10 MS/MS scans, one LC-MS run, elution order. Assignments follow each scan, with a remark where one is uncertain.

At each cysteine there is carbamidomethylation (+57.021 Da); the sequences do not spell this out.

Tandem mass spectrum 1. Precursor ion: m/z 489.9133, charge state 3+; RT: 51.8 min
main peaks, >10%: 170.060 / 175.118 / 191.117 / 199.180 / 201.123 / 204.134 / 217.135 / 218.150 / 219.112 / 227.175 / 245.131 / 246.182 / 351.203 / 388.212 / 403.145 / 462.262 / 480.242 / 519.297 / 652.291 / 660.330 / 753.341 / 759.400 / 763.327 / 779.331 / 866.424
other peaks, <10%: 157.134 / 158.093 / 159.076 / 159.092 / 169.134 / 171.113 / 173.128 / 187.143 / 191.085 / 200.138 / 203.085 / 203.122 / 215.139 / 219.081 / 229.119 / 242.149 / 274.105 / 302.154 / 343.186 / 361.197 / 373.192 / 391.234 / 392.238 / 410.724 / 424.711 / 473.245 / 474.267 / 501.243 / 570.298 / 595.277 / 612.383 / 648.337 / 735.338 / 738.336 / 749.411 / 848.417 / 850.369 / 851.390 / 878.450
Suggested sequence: NRETYDAVMAVAK (more likely than not, 80%)
Precursor neutral mass: 1466.718 Da
What each peak is:
200.138 → y2-H2O
201.123 → y2-NH3
218.150 → y2
473.245 → a4
501.243 → b4
519.297 → y5
779.331 → b6
850.369 → b7

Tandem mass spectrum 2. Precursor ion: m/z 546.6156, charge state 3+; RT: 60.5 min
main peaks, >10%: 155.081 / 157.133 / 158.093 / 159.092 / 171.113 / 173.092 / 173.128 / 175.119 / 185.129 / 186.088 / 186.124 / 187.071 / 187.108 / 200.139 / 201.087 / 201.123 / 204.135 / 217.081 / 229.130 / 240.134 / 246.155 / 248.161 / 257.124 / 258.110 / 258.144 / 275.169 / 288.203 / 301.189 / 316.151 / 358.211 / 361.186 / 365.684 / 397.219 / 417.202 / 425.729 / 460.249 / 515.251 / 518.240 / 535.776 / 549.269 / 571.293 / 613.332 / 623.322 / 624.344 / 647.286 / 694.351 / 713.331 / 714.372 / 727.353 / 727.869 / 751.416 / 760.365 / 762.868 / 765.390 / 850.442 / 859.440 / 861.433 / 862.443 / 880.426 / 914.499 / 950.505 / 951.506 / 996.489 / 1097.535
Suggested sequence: IAAEGVTHVIECGPGK (almost certain, 99%)
Error: +0.4 ppm
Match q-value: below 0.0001
Protein: Malonyl CoA-acyl carrier protein transacylase (fabD, Q1LKM0)
Precursor neutral mass: 1636.825 Da
What each peak is:
157.133 → a2
185.129 → b2
186.124 → y2-H2O
187.108 → y2-NH3
204.135 → y2
240.134 → int GVT-H2O
258.110 → int AEG
258.144 → int GVT
301.189 → y3
358.211 → y4
518.240 → y5
549.269 → y10^2+
624.344 → b7-H2O
647.286 → y6
727.353 → y14^2+
760.365 → y7
762.868 → y15^2+
859.440 → y8
996.489 → y9
1097.535 → y10
Probable co-eluting peptide: GAGAYGTFTVTHDITK/3 at m/z 546.94, with b3 186.088, y2 248.161, b4 257.124, y5 613.332, y8 914.499

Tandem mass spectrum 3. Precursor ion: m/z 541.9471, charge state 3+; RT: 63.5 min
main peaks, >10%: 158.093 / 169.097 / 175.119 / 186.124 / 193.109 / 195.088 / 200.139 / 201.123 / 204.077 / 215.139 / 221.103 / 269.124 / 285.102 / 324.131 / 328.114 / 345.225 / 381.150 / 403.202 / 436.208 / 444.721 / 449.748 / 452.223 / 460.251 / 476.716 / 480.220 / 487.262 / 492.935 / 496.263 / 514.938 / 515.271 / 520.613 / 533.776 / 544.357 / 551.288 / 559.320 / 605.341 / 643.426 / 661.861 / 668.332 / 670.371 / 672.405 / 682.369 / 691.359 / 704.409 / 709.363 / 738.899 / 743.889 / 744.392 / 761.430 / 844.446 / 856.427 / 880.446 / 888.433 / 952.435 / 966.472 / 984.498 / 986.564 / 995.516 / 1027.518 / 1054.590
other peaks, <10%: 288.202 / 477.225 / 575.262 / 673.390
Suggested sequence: M(+15.99)HERPIGDLVDGLR (almost certain, 99%)
Error: -0.2 ppm
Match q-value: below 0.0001
Protein: 3-phosphoshikimate 1-carboxyvinyltransferase (aroA, Q1LQH1)
Precursor neutral mass: 1622.819 Da
What each peak is:
158.093 → y1-NH3
175.119 → y1
221.103 → b2-CH4SO
285.102 → b2
288.202 → y2
345.225 → y3
460.251 → y4
476.716 → b8^2+
492.935 → y13^3+
520.613 → p-CH4SO^3+
559.320 → y5
661.861 → y12-NH3^2+
670.371 → y12^2+
672.405 → y6
738.899 → y13^2+
844.446 → y8
888.433 → b8-CH4SO
952.435 → b8
1054.590 → y10

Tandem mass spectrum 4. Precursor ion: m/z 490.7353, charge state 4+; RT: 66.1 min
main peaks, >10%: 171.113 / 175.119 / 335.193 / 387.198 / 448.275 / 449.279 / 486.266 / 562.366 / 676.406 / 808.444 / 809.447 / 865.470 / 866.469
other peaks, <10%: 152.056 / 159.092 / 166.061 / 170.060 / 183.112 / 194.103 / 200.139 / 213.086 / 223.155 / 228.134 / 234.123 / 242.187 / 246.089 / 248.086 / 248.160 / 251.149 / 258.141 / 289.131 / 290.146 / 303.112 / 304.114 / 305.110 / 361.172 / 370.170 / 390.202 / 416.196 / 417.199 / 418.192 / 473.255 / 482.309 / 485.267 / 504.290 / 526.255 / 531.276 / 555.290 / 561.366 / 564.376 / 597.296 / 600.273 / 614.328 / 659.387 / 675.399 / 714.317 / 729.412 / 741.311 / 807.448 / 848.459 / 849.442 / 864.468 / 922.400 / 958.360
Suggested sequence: IKPM(+15.99)HPDFCGFQVPDR (highly likely, 90%)
Error: -0.5 ppm
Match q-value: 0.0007
Protein: Hypoxanthine phosphoribosyltransferase (hpt, Q1LIQ9)
Precursor neutral mass: 1958.912 Da
What each peak is:
175.119 → y1
194.103 → y3^2+
242.187 → b2
290.146 → y2
370.170 → y3-NH3
387.198 → y3
597.296 → y5-NH3
600.273 → b10^2+
614.328 → y5

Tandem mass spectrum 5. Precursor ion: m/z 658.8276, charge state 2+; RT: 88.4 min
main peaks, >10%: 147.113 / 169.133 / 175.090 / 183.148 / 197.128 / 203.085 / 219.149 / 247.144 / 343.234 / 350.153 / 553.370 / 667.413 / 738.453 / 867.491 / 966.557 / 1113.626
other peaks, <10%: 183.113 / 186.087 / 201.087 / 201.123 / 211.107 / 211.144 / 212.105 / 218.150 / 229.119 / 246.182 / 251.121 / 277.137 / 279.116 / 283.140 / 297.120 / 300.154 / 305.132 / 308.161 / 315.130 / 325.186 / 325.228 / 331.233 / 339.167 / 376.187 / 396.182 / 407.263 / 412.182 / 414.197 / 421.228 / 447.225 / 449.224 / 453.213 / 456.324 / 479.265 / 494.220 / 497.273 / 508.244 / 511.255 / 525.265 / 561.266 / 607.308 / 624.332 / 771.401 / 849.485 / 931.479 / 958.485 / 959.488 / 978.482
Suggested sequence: (-17.03)-QVQGGADFAELAK (highly likely, 90%)
Error: -0.1 ppm
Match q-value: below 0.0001
Protein: Chaperone SurA (surA, Q1LRA3)
Precursor neutral mass: 1315.641 Da
What each peak is:
147.113 → y1
183.113 → a2
201.123 → y2-NH3
211.107 → b2
218.150 → y2
331.233 → y3
339.167 → b3
396.182 → b4
453.213 → b5
978.482 → y10
Probable co-eluting peptide: AMFVEANPIPVK/2 at m/z 658.36, with b2 203.085, y2 246.182, y3 343.234, b3 350.153, b4 449.224, y5 553.370, y6 667.413, y7 738.453, y8 867.491, y9 966.557, y10 1113.626

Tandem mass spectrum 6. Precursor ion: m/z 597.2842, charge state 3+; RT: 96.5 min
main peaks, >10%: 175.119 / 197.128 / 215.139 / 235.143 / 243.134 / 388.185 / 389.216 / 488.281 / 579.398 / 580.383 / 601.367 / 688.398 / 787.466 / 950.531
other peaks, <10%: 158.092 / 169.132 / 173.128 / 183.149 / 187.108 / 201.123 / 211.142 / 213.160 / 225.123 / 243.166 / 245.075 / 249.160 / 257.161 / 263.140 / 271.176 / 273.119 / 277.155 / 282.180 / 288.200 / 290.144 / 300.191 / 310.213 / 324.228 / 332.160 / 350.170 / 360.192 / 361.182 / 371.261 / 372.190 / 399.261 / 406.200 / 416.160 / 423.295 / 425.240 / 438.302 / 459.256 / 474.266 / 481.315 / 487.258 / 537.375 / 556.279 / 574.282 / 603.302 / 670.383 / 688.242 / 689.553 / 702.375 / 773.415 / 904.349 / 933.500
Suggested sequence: no confident match
Precursor neutral mass: 1788.831 Da
Some peaks fit a peptide that may have been co-isolated: ELYVSLVVDR/2 at m/z 596.83, with y1 175.119, b2 243.134, y2 290.144, y3 389.216, b3 406.200, y4 488.281, y5 601.367, y6 688.398, y7 787.466, y8 950.531

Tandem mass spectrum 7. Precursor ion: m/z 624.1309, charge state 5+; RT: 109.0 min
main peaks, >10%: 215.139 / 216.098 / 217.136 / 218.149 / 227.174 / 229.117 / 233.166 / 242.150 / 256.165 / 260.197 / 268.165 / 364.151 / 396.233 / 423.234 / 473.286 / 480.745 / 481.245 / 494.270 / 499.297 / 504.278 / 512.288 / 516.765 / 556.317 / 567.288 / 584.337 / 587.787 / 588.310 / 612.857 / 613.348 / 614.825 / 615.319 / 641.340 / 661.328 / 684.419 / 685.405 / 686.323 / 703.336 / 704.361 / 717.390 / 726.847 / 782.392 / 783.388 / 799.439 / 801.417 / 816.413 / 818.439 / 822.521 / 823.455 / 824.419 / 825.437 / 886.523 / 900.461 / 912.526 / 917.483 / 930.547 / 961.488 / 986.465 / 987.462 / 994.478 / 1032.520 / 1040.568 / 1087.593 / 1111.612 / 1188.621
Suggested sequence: KKPVEFGSADDFMLQQAIAQLDGKPVQR (highly likely, 90%)
Error: +1.8 ppm
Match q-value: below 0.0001
Protein: C-terminal processing peptidase (ctpA, Q1LRU0)
Precursor neutral mass: 3115.618 Da
What each peak is:
216.098 → int GSA
256.165 → int AIA
499.297 → y4
512.288 → y9-NH3^2+
556.317 → y10^2+
587.787 → b11^2+
612.857 → y11^2+
661.328 → b12^2+
684.419 → y6
726.847 → b13^2+
783.388 → b14^2+
799.439 → y7
912.526 → y8
1040.568 → y9
1111.612 → y10

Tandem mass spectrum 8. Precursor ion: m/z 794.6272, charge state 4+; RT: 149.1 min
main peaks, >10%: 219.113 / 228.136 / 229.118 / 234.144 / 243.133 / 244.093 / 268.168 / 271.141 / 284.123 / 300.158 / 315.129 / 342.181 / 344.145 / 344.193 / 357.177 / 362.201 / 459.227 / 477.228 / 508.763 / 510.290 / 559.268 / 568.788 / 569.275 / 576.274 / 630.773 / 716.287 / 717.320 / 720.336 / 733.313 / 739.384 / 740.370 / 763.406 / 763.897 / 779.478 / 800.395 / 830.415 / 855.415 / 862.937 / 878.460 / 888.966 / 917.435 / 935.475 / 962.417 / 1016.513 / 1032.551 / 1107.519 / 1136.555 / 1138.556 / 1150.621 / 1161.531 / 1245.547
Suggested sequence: DLDLMEINEAFAAQALAVHQQM(+15.99)GWDQSK (more likely than not, 80%) or DLDLM(+15.99)EINEAFAAQALAVHQQMGWDQSK (less likely, 5%)
The peaks do not settle the modification site.
Protein: Acetyl-CoA acetyltransferase (Acetoacetyl-CoA thiolase) (phaA, Q1LNN6)
Precursor neutral mass: 3174.480 Da
What each peak is (best match):
229.118 → b2
234.144 → y2
271.141 → int AAQ
315.129 → int NEA
344.145 → b3
344.193 → y3-H2O
357.177 → int EIN
362.201 → y3
477.228 → y4
630.773 → y10^2+
717.320 → b6
720.336 → y6
1107.519 → y20-H2O^2+

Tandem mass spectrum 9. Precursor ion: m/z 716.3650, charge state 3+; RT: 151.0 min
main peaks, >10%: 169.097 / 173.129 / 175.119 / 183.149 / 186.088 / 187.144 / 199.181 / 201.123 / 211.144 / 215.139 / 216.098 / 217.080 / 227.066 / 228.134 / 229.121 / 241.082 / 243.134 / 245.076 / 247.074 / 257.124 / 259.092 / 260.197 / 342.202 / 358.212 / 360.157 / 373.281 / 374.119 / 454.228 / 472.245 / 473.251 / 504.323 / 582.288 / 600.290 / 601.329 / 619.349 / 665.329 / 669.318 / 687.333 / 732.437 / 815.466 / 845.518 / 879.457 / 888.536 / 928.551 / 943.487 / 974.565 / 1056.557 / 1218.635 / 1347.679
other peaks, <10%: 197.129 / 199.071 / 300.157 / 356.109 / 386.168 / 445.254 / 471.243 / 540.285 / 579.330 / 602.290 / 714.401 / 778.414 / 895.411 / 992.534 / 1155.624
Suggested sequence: TIEGAQSIEDEELLDMILK (almost certain, 99%)
Error: +0.8 ppm
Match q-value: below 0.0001
Protein: Protein translocase subunit SecA (secA, Q1LIN6)
Precursor neutral mass: 2146.073 Da
What each peak is:
173.129 → int SI-CO
187.144 → y3^2+
197.129 → b2-H2O
201.123 → int SI
215.139 → b2
216.098 → int QS
217.080 → int ED-CO
227.066 → int ED-H2O
229.121 → int LD
241.082 → int EE-H2O
243.134 → int IE
245.076 → int ED
247.074 → int DM
257.124 → int GAQ
259.092 → int EE
260.197 → y2
300.157 → int IEG
342.202 → int LLD
356.109 → int EDE-H2O
358.212 → y6-NH3^2+
360.157 → int LDM
373.281 → y3
374.119 → int EDE
386.168 → int EGAQ
454.228 → b5-H2O
471.243 → int ELLD
472.245 → b5
504.323 → y4
582.288 → b6-H2O
600.290 → b6
601.329 → y5-H2O
619.349 → y5
665.329 → y11-H2O^2+
669.318 → b7-H2O
687.333 → b7
732.437 → y6
845.518 → y7
974.565 → y8
1218.635 → y10
1347.679 → y11

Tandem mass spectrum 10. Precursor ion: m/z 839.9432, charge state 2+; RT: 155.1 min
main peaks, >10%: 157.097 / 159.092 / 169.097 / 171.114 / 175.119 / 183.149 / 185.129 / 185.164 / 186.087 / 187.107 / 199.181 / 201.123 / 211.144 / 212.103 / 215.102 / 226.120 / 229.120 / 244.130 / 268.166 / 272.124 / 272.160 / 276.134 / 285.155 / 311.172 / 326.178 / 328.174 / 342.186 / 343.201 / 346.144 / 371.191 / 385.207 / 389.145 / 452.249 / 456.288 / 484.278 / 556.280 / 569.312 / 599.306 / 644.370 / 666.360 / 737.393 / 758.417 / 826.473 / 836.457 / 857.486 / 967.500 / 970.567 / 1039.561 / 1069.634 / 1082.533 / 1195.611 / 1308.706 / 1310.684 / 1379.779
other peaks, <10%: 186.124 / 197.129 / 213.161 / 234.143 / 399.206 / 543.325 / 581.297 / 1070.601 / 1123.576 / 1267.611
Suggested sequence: GVDVILDMVAGSYLAR (almost certain, 99%)
Error: -2.5 ppm
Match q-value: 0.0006
Protein: Zinc-binding dehydrogenase superfamily (Quinone oxidoreductase, NADPH dependent) (Rmet_0924, Q1LPW6)
Precursor neutral mass: 1677.872 Da
What each peak is:
157.097 → b2
171.114 → int VA
175.119 → y1
185.129 → int LA
185.164 → int VI-CO
187.107 → int VD-CO
213.161 → int VI
215.102 → int VD
244.130 → a3
272.124 → b3
346.144 → int DMV
371.191 → b4
484.278 → b5
666.360 → y6
737.393 → y7
836.457 → y8
967.500 → y9
1082.533 → y10
1195.611 → y11
1308.706 → y12
Probable co-eluting peptide: DLEPIGMVALTPNVVLVNTSIPAR/3 at m/z 840.47, with b2 229.120, y5 543.325, y6 644.370, y7 758.417, y8 857.486, y9 970.567, y10 1069.634

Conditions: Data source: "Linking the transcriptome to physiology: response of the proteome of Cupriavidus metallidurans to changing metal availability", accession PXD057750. Sample source (organism): Cupriavidus metallidurans CH34. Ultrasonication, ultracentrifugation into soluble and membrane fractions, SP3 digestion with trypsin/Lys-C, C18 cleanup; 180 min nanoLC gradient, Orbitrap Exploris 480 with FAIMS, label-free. Experimental condition: medium: Tris-buffered mineral salt medium with sodium gluconate. The enzyme used for digestion was trypsin. Peptides were fragmented with HCD and the spectra were recorded on Orbitrap Exploris 480.